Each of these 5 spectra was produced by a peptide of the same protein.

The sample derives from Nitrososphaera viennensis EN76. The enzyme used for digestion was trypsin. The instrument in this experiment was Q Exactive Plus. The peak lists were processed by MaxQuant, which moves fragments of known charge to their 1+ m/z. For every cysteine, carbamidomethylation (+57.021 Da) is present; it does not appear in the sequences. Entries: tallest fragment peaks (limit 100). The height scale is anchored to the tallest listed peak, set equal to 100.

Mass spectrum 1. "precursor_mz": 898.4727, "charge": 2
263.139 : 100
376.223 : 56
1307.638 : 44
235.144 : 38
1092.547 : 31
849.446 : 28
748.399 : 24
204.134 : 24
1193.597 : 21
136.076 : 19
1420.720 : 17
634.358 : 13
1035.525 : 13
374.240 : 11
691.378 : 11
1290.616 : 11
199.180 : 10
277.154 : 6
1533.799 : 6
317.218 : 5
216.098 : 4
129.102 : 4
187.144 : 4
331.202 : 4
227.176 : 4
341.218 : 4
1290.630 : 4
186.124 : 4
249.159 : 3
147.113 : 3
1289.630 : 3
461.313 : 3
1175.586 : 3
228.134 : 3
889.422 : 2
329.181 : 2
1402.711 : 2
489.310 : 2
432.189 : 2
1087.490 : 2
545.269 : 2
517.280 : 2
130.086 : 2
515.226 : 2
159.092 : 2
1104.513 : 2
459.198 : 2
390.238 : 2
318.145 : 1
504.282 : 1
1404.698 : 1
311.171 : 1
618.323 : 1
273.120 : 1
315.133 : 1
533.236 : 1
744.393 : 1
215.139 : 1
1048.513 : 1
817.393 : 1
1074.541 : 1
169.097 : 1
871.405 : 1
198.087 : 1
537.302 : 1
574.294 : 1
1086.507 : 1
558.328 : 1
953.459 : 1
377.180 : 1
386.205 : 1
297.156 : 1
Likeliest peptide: VYLINTGWTGGPYGIGK
Posterior probability: 0.99
Other possibilities: nothing close
Assignments: b2 at 263.139, b3 at 376.223, y13 at 1307.638, a2 at 235.144, y11 at 1092.547, y9 at 849.446, y8 at 748.399, y2 at 204.134, y12 at 1193.597, immonium Y at 136.076, y14 at 1420.720, y6 at 634.358, y10 at 1035.525, y4 at 374.240, y7 at 691.378, y13-NH3 at 1290.616, int LI-CO at 199.180, int YL at 277.154, y15 at 1533.799, y3 at 317.218, int NT at 216.098, y1-H2O at 129.102, int LI at 227.176, int LIN at 341.218, y13-H2O M+1 at 1290.630, y2-H2O at 186.124, int YL-CO at 249.159, y1 at 147.113, y13-H2O at 1289.630, a4 at 461.313, y12-H2O at 1175.586, int IN at 228.134, int INT at 329.181, y14-H2O at 1402.711, b4 at 489.310, y1-NH3 at 130.086, immonium W at 159.092, int NTGW at 459.198, int YLI at 390.238, int GPY at 318.145, int YLIN at 504.282, b13-H2O at 1404.698, int INT-H2O at 311.171, int NTG at 273.120, b7-NH3 at 744.393, y11-H2O at 1074.541, int NT-H2O at 198.087, y5 at 537.302, int INTG at 386.205

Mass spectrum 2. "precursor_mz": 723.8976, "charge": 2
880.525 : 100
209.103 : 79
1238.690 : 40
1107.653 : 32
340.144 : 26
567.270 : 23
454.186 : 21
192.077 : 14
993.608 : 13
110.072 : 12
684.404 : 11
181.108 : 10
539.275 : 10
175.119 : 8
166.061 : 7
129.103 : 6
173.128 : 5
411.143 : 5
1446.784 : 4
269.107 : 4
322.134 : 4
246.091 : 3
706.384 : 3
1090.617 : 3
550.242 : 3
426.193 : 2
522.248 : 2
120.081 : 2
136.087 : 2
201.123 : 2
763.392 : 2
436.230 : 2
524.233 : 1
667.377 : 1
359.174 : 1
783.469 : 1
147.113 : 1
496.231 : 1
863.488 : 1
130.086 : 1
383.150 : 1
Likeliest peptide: AHMNLPVPALVER
Posterior probability: 0.99
Other possibilities: nothing close
Assignments: y8 at 880.525, b2 at 209.103, y11 at 1238.690, y10 at 1107.653, b3 at 340.144, b5 at 567.270, b4 at 454.186, y9 at 993.608, immonium H at 110.072, y6 at 684.404, a2 at 181.108, a5 at 539.275, y1 at 175.119, precursor at 1446.784, int HM at 269.107, b3-H2O at 322.134, int MN at 246.091, y10-NH3 at 1090.617, b5-NH3 at 550.242, a4 at 426.193, b7 at 763.392, y6-NH3 at 667.377, int MNL at 359.174, y7 at 783.469, int HMNL at 496.231, int HMN at 383.150

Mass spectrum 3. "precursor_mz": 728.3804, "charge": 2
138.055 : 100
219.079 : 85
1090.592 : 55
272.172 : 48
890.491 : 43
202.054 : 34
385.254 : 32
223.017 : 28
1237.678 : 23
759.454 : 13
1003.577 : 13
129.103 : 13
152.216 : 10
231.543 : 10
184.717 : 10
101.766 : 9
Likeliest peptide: AM[Oxidation]FSIMNFLLPR
Posterior probability: 0.99
Other possibilities: nothing close
Assignments: b2 at 219.079, y2 at 272.172, y7 at 890.491, y3 at 385.254, y10 at 1237.678, y6 at 759.454, y8 at 1003.577

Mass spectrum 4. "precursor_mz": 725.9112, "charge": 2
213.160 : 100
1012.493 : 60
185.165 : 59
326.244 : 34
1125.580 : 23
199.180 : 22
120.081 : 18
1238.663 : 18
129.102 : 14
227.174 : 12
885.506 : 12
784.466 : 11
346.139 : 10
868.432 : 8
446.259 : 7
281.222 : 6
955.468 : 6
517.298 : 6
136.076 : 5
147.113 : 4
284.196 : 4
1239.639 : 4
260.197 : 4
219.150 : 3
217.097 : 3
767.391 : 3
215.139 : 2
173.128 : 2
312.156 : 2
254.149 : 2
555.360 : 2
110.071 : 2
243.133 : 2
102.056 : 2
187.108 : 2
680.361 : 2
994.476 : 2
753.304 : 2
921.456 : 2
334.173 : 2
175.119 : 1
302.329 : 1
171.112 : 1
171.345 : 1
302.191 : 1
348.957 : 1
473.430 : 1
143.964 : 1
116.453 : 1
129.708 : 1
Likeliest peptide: IVLIGSTSYAGEIK
Posterior probability: 0.99
Other possibilities: nothing close
Assignments: b2 at 213.160, y10 at 1012.493, a2 at 185.165, b3 at 326.244, y11 at 1125.580, int LI-CO at 199.180, y12 at 1238.663, y1-H2O at 129.102, int LI at 227.174, y8 at 868.432, y4 at 446.259, y9 at 955.468, y5 at 517.298, immonium Y at 136.076, y1 at 147.113, int LIG at 284.196, y2 at 260.197, y7 at 767.391, int EI-CO at 215.139, int EI at 243.133, immonium E at 102.056, y6 at 680.361, y10-H2O at 994.476, int IG at 171.112

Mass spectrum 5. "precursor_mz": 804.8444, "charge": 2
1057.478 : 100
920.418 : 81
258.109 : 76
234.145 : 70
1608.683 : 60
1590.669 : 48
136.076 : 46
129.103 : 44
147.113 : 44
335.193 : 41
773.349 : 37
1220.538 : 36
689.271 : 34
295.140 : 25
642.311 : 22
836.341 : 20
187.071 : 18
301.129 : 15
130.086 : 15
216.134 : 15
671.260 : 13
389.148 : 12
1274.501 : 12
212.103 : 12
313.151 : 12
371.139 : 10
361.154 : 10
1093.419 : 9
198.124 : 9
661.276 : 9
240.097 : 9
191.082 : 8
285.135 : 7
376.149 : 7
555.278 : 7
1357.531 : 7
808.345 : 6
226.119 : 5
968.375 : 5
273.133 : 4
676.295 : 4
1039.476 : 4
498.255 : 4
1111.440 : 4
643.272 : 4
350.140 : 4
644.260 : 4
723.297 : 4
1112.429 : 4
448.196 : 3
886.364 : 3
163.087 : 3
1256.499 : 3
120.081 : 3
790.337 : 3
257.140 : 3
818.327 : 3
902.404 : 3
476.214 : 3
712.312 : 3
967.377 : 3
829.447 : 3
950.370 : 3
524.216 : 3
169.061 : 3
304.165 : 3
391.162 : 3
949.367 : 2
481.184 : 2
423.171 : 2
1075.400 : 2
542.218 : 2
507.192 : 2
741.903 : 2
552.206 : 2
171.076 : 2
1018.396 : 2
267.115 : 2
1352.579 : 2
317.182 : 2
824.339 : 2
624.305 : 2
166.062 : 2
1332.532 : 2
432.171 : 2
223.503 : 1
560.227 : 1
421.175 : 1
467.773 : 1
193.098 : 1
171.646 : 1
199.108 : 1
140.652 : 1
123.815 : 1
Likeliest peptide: EGAMYHFMSGYTSK
Posterior probability: 0.99
Other possibilities: nothing close
Assignments: y9 at 1057.478, y8 at 920.418, b3 at 258.109, y2 at 234.145, precursor at 1608.683, immonium Y at 136.076, y1-H2O at 129.103, y1 at 147.113, y3 at 335.193, y7 at 773.349, y10 at 1220.538, b6 at 689.271, y6 at 642.311, b7 at 836.341, b2 at 187.071, int YH at 301.129, y1-NH3 at 130.086, y2-H2O at 216.134, b6-H2O at 671.260, b4 at 389.148, b11 at 1274.501, b4-H2O at 371.139, a4 at 361.154, b10-H2O at 1093.419, a6 at 661.276, b3-H2O at 240.097, int HF at 285.135, y5 at 555.278, b12-H2O at 1357.531, a7 at 808.345, int YH-CO at 273.133, y11²⁺ at 676.295, y9-H2O at 1039.476, y4 at 498.255, b10 at 1111.440, int YHF at 448.196, immonium F at 120.081, int HF-CO at 257.140, b7-H2O at 818.327, y8-H2O at 902.404, b8 at 967.377, b8-H2O M+1 at 950.370, b2-H2O at 169.061, b8-H2O at 949.367, int GAMY at 423.171, y3-H2O at 317.182, y6-H2O at 624.305, int MYH at 432.171

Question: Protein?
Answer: Phosphoenolpyruvate carboxykinase (ATP) (pckA, A0A060HP76).

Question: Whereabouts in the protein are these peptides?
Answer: AHMNLPVPALVER (15-27), IVLIGSTSYAGEIK (180-193), AMFSIMNFLLPR (195-206), EGAMYHFMSGYTSK (358-371), VYLINTGWTGGPYGIGK (417-433).

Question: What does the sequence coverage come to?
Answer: The coverage comes to 70 of 523 residues, or 13%.